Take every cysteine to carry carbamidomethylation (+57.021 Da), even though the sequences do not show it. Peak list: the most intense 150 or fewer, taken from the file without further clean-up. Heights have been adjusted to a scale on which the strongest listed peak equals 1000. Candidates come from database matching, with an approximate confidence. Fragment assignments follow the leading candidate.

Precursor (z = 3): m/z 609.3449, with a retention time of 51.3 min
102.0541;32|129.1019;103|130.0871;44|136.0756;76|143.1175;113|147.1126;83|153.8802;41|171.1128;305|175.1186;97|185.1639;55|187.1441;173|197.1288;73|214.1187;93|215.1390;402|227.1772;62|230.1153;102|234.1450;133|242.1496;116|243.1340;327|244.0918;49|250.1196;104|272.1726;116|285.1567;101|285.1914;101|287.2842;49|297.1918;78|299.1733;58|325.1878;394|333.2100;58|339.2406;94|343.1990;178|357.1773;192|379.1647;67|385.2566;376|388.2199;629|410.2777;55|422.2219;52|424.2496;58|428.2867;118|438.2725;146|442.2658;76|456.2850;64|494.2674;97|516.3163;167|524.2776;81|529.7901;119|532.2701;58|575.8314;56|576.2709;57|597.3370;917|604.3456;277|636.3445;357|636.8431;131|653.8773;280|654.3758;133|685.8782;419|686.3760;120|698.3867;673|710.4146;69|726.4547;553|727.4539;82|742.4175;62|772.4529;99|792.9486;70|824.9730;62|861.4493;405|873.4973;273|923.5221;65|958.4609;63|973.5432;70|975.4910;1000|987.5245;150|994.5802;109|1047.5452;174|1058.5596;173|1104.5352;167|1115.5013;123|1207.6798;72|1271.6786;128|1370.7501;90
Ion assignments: 147.11 y1 +K, 234.15 y2 +S, 388.22 y4 +PG, 516.32 y5 +K, 726.45 y7 +PI, 873.50 y8 +M(+15.99), 987.52 y9 +N, 494.27 y9^2, 1058.56 y10 +A, 529.79 y10^2, 1271.68 y13 +GGV, 636.34 y13^2, 1370.75 y14 +V, 685.88 y14^2, 742.42 y15^2 +I, 792.95 y16^2 +T, 171.11 b2 +LG, 242.15 b3 +A, 343.20 b4 +T, 456.29 b5 +I, 129.10 y1-18, 130.09 y1-17, 1207.68 y13-64, 604.35 y13-64^2, 653.88 y14-64^2, 325.19 b4-18, 438.27 b5-18, 143.12 a2, 428.29 a5, 214.12 internal-VGG, 230.12 internal-GAT, 285.16 internal-VAN, 339.24 internal-PIK, 636.84 y13^2 M+1, 654.38 y14-64^2 M+1, 686.38 y14^2 M+1, 727.45 y7 M+1
Possible peptides:
1) LGATIVGGVANM(+15.99)PIKPGSK: firm
Mods: oxidation on M12
Calculated mass: 1825.0132 Da
Error: -0.2 ppm
Intensity explained: 48%
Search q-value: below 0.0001
Protein's organism: Toxoplasma gondii
Measured neutral mass: 1825.013 Da

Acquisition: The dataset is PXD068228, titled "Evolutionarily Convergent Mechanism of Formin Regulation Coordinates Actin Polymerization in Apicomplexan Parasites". Organism(s): Toxoplasma gondii ME49. Sample conditions: strain: ME49; extract: in-gel tryptic digest. The digesting enzyme was trypsin. Instrument for these spectra: Orbitrap Eclipse.